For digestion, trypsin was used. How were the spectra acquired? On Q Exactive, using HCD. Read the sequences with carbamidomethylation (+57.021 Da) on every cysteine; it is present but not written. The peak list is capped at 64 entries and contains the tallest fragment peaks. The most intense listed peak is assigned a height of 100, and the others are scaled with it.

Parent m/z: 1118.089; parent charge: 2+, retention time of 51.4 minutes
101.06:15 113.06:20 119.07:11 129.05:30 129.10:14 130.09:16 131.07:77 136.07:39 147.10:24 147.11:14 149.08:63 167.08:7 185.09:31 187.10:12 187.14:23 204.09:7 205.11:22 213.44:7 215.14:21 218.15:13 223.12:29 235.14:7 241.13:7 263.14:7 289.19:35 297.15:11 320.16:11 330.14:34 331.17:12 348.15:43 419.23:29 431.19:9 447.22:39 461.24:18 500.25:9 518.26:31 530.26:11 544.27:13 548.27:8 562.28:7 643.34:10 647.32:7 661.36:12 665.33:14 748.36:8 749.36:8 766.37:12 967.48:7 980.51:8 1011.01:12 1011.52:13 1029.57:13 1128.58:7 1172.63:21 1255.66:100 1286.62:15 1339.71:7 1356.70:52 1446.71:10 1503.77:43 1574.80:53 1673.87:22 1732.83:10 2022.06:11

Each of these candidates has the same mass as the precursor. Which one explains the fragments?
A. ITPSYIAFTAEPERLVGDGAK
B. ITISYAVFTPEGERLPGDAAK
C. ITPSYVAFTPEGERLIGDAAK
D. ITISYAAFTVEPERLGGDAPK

Candidate C: ITPSYVAFTPEGERLIGDAAK. The counts of b and y ions that match are 7 for A, 6 for B, 15 for C and 4 for D.

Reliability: 0.99
Fragment assignments: 1255.66 is y12 | 1574.80 is y15 | 1356.70 is y13 | 348.15 is internal PSY | 1503.77 is y14 | 136.07 is imm(Y) | 447.22 is internal PSYV | 289.19 is y3 | 330.14 is internal PSY-H2O | 185.09 is internal PS | 518.26 is internal PSYVA | 419.23 is internal VAFT | 187.14 is a2 | 1673.87 is y16 | 215.14 is b2 | 461.24 is y5 | 130.09 is y1-NH3 | 665.33 is internal PSYVAF | 147.11 is y1 | 129.10 is y1-H2O | 1029.57 is y10 | 544.27 is b5-H2O | 218.15 is y2 | 1011.01 is y19²⁺ | 661.36 is b6 | 766.37 is b14-NH3²⁺ | 320.16 is internal AFT | 643.34 is b6-H2O | 980.51 is b9 | 167.08 is internal PS-H2O | 562.28 is b5 | 235.14 is internal YV-CO | 263.14 is internal YV